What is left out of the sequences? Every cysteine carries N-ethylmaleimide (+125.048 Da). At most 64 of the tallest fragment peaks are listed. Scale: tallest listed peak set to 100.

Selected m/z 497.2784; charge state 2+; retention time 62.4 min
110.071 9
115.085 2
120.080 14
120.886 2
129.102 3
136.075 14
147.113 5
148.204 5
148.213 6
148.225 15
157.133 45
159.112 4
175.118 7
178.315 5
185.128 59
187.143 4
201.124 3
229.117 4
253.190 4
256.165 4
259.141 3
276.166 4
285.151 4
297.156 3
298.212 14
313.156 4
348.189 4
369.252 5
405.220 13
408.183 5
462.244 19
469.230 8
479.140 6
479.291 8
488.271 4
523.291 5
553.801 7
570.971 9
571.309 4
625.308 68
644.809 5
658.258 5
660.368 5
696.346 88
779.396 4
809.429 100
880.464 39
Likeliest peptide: LALAYWTR [99%]
PTMs: none
Elemental formula: C48H72N12O11
Precursor error: -2.1 ppm
Intensity explained: 75%
Bonds covered: 7 of 7
Residues the ladder does not order: none
Interpreted peaks: 175.118 [y1], 276.166 [y2], 462.244 [y3], 625.308 [y4], 313.156 [y4++], 696.346 [y5], 809.429 [y6], 405.220 [y6++], 880.464 [y7], 185.128 [b2], 298.212 [b3], 369.252 [b4], 259.141 [y2-NH3], 157.133 [a2], 488.271 [parent-H2O++], 256.165 [internal-ALA], 348.189 [internal-LAY], 136.075 [immonium Y]

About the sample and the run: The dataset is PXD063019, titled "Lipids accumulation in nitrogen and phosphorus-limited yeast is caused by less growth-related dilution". The study covers Yarrowia lipolytica and Rhodotorula toruloides. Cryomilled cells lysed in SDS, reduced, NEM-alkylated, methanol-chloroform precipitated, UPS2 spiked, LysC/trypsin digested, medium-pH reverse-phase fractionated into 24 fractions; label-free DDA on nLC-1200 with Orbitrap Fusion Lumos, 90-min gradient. Experimental condition: strain: IFO0880; material: cells; method: label-free data-dependent acquisition, Orbitrap Fusion Lumos. Proteins were digested with trypsin. Peptide fragmentation: HCD.